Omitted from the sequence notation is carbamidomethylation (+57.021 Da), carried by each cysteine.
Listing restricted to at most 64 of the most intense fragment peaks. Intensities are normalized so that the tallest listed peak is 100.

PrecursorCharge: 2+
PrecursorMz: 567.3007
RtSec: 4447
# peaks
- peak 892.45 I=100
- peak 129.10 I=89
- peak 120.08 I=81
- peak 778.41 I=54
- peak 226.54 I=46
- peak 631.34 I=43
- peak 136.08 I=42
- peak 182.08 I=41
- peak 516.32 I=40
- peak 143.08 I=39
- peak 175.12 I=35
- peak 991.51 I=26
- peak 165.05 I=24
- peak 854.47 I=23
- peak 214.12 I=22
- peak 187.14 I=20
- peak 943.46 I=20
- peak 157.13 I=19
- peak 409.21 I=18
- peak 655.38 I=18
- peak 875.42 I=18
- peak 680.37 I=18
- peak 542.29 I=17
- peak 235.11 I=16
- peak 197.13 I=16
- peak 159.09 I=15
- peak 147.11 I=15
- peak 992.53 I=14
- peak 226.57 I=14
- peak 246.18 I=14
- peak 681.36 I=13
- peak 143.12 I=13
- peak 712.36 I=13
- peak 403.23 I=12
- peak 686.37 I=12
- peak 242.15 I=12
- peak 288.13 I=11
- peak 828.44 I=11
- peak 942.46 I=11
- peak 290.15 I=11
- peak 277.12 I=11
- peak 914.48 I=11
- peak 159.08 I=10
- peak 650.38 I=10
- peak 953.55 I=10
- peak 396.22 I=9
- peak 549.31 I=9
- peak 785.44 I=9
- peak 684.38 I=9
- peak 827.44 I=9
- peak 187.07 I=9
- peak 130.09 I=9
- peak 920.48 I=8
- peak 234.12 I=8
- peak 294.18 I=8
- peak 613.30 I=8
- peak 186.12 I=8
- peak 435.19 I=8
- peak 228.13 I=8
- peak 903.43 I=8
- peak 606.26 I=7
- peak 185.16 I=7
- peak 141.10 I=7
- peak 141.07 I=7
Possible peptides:
* AAVNFDLLDR	0.99
Modifications: none | Calculated monoisotopic mass: 1132.5877 Da | Explained intensity: 38% | Bond coverage: 8 of 9 | Observed mass: 1132.587 Da | Stretches of unproven order: none
Annotated peaks:
120.08	imm. F
143.08	b2
175.12	y1
242.15	b3
290.15	y2
403.23	y3
516.32	y4
631.34	y5
778.41	y6
875.42	y7-NH3
892.45	y7
942.46	b9-NH3
991.51	y8

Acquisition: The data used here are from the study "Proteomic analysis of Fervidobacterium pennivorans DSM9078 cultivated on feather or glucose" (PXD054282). The biological material was derived from Fervidobacterium pennivorans DSM 9078. Sample details: strain: DSM 9078; genome: CP003260. Proteolysis was carried out with trypsin. Analysis was carried out on Orbitrap Exploris 480.